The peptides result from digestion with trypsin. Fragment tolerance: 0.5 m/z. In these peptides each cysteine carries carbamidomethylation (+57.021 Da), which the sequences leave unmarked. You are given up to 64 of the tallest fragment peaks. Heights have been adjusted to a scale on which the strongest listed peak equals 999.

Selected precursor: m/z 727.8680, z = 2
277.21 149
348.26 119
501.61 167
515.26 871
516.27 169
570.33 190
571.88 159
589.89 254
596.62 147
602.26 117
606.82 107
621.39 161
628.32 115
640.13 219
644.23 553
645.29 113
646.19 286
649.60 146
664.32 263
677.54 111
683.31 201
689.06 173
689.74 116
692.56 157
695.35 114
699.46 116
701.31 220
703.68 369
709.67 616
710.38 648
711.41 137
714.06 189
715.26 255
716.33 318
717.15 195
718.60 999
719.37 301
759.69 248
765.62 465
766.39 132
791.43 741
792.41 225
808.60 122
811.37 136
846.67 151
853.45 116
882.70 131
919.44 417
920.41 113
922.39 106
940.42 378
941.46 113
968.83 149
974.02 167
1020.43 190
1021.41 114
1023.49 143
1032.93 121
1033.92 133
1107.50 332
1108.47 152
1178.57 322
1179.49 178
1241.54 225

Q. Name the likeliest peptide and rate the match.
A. YLASTQFEPTAAR, confident, 99%

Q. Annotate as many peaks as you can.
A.
b2: 277.21
b3: 348.26
y5: 515.26
y5 isotope: 516.27
y11++: 589.89
y6: 644.23
y6 isotope: 645.29
b6: 664.32
precursor-H2O++: 718.60
y7: 791.43
y7 isotope: 792.41
b7: 811.37
y8: 919.44
y8 isotope: 920.41
b8-H2O: 922.39
b8: 940.42
b8 isotope: 941.46
y9 or b9-NH3: 1020.43
y10: 1107.50
y10 isotope: 1108.47
y11: 1178.57
y11 isotope: 1179.49

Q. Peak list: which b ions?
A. b2, b3, b6, b7 and b8.